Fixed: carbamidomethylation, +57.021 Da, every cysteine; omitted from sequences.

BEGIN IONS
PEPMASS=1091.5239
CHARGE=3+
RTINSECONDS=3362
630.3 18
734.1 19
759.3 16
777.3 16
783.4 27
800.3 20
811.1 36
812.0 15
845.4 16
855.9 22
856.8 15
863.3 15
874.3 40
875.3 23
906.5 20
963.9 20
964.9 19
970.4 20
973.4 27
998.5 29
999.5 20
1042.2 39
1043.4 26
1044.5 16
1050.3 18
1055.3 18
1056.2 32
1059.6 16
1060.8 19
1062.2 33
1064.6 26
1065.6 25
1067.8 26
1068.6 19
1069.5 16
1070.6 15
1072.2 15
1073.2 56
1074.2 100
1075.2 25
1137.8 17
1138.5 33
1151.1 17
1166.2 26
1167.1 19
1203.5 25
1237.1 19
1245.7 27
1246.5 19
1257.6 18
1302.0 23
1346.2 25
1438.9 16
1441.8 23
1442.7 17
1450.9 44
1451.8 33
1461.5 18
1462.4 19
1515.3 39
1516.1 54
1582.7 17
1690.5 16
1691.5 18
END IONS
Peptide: APDLSSVISKPETSAVTQDDEEVDETGVEPK
Probability correct: 90%
Modified residues: none
Calculated mass: 3271.5467 Da
Error: +1.0 ppm
Observed mass: 3271.550 Da
Residues whose order the peaks leave open: A1-L4, S5-V7, S9-K10, P11-V16, T17-Q18, D20-E22, T26-V28, P30-K31
Fragment assignments:
ion	m/z
y_6	630.3
y_7	759.3
b_8	783.4
y_8	874.3
y_8+i	875.3
b_18^2	906.5
b_19^2	963.9
a_10	970.4
y_9	973.4
b_10	998.5
b_10+i	999.5
y_21^2	1138.5
y_23^2	1245.7
b_24^2	1257.6
y_24^2	1302.0
y_27^2	1438.9
b_28-18^2	1441.8
b_28^2	1450.9
y_13	1461.5
y_13+i	1462.4
b_29^2	1515.3
b_16	1582.7
y_15	1690.5
y_15+i	1691.5

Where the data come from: The proteins had been digested by trypsin. For these spectra the fragmentation method was CID. MS2 resolution: low (0.5 m/z tolerance).